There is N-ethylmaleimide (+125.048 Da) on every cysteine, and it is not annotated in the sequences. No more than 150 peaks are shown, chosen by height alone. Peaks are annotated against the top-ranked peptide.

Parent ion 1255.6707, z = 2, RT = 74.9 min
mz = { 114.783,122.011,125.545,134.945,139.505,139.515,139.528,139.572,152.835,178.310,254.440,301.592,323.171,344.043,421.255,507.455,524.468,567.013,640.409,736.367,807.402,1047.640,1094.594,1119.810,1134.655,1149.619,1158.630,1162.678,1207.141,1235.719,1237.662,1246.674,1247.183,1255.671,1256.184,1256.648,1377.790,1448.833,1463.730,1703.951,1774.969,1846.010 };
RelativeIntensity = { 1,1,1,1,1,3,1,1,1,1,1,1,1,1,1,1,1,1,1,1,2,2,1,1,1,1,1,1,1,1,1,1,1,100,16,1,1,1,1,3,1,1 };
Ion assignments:
| m/z | ion |
|---|---|
| 640.409 | y6 |
| 1047.640 | y10 |
| 1134.655 | y11 |
| 1235.719 | y12 |
| 1377.790 | y14 |
| 1448.833 | y15 |
| 1703.951 | y18 |
| 1774.969 | y19 |
| 1846.010 | y20 |
| 1094.594 | y24++ |
| 1158.630 | y25++ |
| 1207.141 | y26++ |
| 323.171 | b3 |
| 736.367 | b8 |
| 807.402 | b9 |
| 1463.730 | b17 |
| 1149.619 | y25-H2O++ |
| 1246.674 | parent-H2O++ |
| 1255.671 | parent++ |
| 1247.183 | parent-H2O++ M+1 |
| 1256.184 | parent++ M+1 |
Hits:
* PPQPSSAAAPSAAAATSPPVNPLAALR	high
Molecular formula: C110H180N32O35
Precursor mass error: -0.8 ppm
Intensity explained: 92%
Species: Rhodotorula toruloides
Precursor neutral mass: 2509.327 Da

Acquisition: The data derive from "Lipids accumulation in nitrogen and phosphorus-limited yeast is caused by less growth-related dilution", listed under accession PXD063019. The study's record names Yarrowia lipolytica and Rhodotorula toruloides. The sample: strain: IFO0880; material: cells; method: label-free data-dependent acquisition, Orbitrap Fusion Lumos. The protease here was trypsin. The spectra were recorded with HCD fragmentation.